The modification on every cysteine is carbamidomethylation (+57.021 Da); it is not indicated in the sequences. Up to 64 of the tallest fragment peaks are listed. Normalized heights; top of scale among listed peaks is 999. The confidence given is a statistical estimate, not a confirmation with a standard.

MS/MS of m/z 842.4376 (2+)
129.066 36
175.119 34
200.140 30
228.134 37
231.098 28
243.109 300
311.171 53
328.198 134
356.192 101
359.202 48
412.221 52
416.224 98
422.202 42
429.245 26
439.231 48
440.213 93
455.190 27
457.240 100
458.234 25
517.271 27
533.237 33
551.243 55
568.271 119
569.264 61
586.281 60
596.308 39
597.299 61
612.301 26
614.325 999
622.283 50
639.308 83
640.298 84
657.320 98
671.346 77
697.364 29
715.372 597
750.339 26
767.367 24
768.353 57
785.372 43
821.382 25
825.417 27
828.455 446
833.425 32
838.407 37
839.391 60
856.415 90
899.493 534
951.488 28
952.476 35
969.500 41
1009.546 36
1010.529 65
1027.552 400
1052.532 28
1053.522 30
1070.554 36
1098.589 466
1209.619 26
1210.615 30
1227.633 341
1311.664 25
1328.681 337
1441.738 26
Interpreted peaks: 129.066 is b2, 175.119 is y1, 200.140 is internal-NL-28, 228.134 is internal-NL, 231.098 is internal-TE, 243.109 is b3, 328.198 is a4, 356.192 is b4, 359.202 is y3, 416.224 is y4, 429.245 is a5, 439.231 is b5-18, 440.213 is b5-17, 457.240 is b5, 517.271 is y5, 568.271 is b6-18, 586.281 is b6, 597.299 is y6-17, 614.325 is y6, 639.308 is b7-18, 640.298 is b7-17, 657.320 is b7, 697.364 is y7-18, 715.372 is y7, 767.367 is b8-18, 768.353 is b8-17, 785.372 is b8, 828.455 is y8, 833.425 is parent-18^2, 838.407 is b9-18, 839.391 is b9-17, 856.415 is b9, 899.493 is y9, 951.488 is b10-18, 952.476 is b10-17, 969.500 is b10, 1009.546 is y10-18, 1010.529 is y10-17, 1027.552 is y10, 1052.532 is b11-18, 1053.522 is b11-17, 1070.554 is b11, 1098.589 is y11, 1209.619 is y12-18, 1210.615 is y12-17, 1227.633 is y12, 1311.664 is y13-17, 1328.681 is y13
Matches:
- GANLTEAQALTPTGPSR, secure
Mods: none
Calculated mass: 1682.8588 Da
Intensity explained: 91%
Cleavages seen: 14 of 16
Precursor neutral mass: 1682.861 Da

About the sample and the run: The sample analysed here came from Homo sapiens. The fragmentation method was HCD.